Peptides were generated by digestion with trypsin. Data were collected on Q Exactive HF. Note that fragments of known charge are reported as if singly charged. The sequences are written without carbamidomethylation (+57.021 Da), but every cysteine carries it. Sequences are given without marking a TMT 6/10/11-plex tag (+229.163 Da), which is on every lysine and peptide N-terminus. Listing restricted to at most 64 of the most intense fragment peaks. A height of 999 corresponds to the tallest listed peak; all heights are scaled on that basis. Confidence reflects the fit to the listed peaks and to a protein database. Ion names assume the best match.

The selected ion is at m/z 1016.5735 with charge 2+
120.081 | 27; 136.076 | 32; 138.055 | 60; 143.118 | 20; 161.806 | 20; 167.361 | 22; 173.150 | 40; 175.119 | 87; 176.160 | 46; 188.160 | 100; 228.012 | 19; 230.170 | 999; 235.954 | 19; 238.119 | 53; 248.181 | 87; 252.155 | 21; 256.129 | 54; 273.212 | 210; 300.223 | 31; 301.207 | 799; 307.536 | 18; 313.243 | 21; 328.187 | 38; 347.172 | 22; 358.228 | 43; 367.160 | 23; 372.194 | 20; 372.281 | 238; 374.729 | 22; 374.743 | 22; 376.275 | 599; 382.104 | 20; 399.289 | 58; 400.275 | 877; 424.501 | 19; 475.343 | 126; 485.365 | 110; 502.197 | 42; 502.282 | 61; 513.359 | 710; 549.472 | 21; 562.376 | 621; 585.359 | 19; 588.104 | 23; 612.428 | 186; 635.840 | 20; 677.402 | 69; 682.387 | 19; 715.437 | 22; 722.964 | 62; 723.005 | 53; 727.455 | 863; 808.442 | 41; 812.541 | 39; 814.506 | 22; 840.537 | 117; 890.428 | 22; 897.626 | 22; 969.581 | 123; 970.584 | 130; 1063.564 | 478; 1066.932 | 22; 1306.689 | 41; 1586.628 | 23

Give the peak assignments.
230.170 is tag ion; 238.119 is int PGT-H2O; 256.129 is int PGT; 273.212 is a1; 301.207 is b1; 328.187 is int LVD; 372.281 is a2; 376.275 is y1; 400.275 is b2; 475.343 is y2; 485.365 is a3; 502.197 is int PGTMD; 513.359 is b3; 562.376 is y3; 612.428 is b4; 677.402 is y4; 727.455 is b5; 808.442 is y5; 812.541 is a6; 840.537 is b6; 969.581 is b7; 970.584 is b7 13C; 1063.564 is y8

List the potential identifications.
1) AVLVDLEPGTMDSVK, 0.99

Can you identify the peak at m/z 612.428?
The ion observed at m/z 612.428 is b4. It represents the first 4 residues (AVLV), charge 1+.

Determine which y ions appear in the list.
y1, y2, y3, y4, y5 and y8.